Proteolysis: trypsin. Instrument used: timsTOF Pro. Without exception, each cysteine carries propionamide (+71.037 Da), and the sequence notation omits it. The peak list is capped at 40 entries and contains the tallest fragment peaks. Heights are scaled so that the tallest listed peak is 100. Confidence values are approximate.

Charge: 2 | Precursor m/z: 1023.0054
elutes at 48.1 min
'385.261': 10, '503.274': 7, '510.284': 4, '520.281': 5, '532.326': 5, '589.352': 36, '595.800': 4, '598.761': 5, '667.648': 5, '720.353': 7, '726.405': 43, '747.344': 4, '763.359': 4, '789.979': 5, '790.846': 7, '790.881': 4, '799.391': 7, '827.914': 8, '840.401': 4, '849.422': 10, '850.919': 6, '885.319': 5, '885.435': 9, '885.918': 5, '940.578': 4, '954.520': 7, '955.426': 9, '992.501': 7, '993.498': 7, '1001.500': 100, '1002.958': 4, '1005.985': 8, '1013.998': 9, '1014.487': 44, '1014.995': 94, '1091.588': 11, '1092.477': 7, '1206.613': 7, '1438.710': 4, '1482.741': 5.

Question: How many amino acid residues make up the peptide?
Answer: It contains 18 residues.

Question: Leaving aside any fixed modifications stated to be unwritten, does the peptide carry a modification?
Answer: Yes. What should be reported: citrullination on R12.

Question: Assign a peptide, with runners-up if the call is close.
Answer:
1. YLATASTMDHAR[Deamidated]HGFLPR 0.90

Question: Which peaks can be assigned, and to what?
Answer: precursor-NH3^2 isotope = 1014.995 | precursor-NH3^2 = 1014.487 | y(6) = 726.405 | y(5) = 589.352 | y(9) = 1091.588 | y(15)^2 = 849.422 | y(3) = 385.261 | precursor-H2O^2 = 1013.998 | y(8) = 954.520 | y(10) = 1206.613 | b(5) = 520.281 | y(4) = 532.326 | y(13)^2 = 763.359 | y(12) = 1438.710 | y(15)-H2O^2 = 840.401

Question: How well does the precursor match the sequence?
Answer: Error in ppm: +0.7 (calculated m/z 1023.0047).

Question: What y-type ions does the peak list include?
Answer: y3, y4, y5, y6, y8, y9, y10, y12, y13 and y15.

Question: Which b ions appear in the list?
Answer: b5.